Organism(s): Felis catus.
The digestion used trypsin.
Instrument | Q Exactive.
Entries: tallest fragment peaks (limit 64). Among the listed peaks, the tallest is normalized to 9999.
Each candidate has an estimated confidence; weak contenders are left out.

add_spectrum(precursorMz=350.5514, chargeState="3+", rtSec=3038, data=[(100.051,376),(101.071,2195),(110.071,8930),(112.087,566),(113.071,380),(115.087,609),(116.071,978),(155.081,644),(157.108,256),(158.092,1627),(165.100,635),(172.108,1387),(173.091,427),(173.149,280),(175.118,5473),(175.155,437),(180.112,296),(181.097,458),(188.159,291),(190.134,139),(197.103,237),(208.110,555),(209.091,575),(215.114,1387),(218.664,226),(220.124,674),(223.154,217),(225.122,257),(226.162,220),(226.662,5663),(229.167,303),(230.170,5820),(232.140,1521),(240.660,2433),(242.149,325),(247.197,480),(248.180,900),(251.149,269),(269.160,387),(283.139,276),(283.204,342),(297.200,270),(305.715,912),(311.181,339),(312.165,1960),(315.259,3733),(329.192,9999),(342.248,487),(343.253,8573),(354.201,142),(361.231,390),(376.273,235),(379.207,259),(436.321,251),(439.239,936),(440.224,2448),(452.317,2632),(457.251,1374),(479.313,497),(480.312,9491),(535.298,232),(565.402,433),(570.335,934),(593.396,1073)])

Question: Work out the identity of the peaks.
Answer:
101.07	imm Q
110.07	imm H
112.09	imm R-NH3
155.08	internal PG
157.11	y1-H2O
158.09	y1-NH3
165.10	y3²⁺
175.12	y1
215.11	y2-NH3
223.15	internal HL-CO
230.17	tag ion
232.14	y2
240.66	b2²⁺
242.15	internal LQ
251.15	internal HL
283.14	internal QPG
297.20	b3²⁺
311.18	y3-H2O
312.17	y3-NH3
315.26	a1
329.19	y3
343.25	b1
354.20	y6²⁺
361.23	b4²⁺
379.21	internal HLQ
439.24	y4-H2O
440.22	y4-NH3
452.32	a2
457.25	y4
480.31	b2
565.40	a3
570.34	y5
593.40	b3

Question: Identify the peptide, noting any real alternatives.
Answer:
* (+229.16)-LHLQPGR (0.99)

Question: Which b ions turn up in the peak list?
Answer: b1, b2, b3 and b4.

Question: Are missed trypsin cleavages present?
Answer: Missed sites: 0.

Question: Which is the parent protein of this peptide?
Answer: Inter-alpha-trypsin inhibitor heavy chain 2 (ITIH2, A0ABI7Y5K4), residues 198 to 204.